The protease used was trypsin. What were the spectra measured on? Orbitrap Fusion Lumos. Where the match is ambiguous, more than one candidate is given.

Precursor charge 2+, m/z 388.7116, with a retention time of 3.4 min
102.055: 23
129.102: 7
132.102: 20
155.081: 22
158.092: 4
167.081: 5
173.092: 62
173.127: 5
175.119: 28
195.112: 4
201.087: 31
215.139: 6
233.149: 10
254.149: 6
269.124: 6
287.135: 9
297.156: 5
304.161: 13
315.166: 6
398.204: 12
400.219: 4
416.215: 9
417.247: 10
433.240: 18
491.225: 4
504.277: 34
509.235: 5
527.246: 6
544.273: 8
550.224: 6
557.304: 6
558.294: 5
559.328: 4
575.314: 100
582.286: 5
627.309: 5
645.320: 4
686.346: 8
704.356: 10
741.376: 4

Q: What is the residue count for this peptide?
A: Number of residues: 7.

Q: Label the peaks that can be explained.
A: immonium E = 102.055 | y1 = 132.102 | y2-H2O = 215.139 | y2 = 233.149 | b3-H2O = 297.156 | b3 = 315.166 | b4-H2O = 398.204 | b4 = 416.215 | b5-NH3 = 527.246 | b5 = 544.273 | b6-H2O = 627.309 | b6 = 645.320

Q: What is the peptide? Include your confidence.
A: KGETQTL - 98%

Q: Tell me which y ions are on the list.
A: y1 and y2.

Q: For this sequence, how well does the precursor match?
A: The calculated m/z is 388.7111, so the error is +1.4 ppm.

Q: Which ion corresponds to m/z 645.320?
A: The identity of the m/z 645.320 peak is b6: the first 6 residues (KGETQT), charge 1+.

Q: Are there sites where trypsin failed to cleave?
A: 1 missed, following K1.